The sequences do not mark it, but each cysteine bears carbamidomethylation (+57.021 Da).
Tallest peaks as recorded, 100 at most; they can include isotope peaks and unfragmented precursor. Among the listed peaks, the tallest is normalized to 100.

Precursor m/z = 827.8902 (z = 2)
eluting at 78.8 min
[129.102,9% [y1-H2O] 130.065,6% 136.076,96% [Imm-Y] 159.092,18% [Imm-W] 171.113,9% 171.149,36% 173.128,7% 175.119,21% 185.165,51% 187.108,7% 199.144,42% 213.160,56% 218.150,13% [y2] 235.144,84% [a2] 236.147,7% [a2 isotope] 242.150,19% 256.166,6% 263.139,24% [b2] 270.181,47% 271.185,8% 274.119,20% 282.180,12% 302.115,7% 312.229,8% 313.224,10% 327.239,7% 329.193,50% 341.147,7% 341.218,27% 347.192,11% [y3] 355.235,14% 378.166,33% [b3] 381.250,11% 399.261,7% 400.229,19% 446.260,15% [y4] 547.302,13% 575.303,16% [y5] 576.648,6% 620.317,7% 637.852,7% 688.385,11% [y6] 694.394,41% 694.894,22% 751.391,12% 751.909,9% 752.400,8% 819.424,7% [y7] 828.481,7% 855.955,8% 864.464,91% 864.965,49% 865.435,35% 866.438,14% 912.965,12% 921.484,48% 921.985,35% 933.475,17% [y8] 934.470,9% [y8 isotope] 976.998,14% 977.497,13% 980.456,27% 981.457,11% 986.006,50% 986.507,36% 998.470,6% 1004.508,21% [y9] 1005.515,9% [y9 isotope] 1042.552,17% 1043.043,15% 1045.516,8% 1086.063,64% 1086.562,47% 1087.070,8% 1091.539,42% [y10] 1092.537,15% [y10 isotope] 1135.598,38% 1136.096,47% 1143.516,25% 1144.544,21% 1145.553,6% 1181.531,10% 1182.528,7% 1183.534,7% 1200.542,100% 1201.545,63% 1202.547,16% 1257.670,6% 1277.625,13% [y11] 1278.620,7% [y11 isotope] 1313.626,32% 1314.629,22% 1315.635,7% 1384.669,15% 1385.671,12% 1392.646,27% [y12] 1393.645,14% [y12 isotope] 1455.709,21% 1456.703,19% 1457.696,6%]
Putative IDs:
1) YVDWSANMLEVEAK: very strong
PTMs: none
Elemental formula: C74H111N17O24S
Precursor mass error: -3.0 ppm
Intensity explained: 23%
Bonds covered: 11 of 13
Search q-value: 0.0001
Species: Solanum lycopersicum
Neutral mass: 1653.766 Da
Another precursor seems to contribute: VVAALGYDNGFFAPGR [z=2] - 175.119 y1, 199.144 b2, 270.181 b3, 329.193 y3, 341.218 b4, 400.229 y4, 547.302 y5, 751.391 y7, 865.435 y8, 980.456 y9, 1143.516 y10, 1200.542 y11, 1313.626 y12, 1384.669 y13, 1455.709 y14

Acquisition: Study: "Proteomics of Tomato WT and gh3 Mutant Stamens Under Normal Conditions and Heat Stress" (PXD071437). Material from Solanum lycopersicum was analysed. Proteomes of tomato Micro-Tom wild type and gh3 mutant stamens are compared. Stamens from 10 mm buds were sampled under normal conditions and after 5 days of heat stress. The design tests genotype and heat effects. Experimental condition: strain: Micro-Tom; material: stamens from 10 mm floral buds. Peptides were generated by digestion with trypsin. Mass spectrometer used: Q Exactive.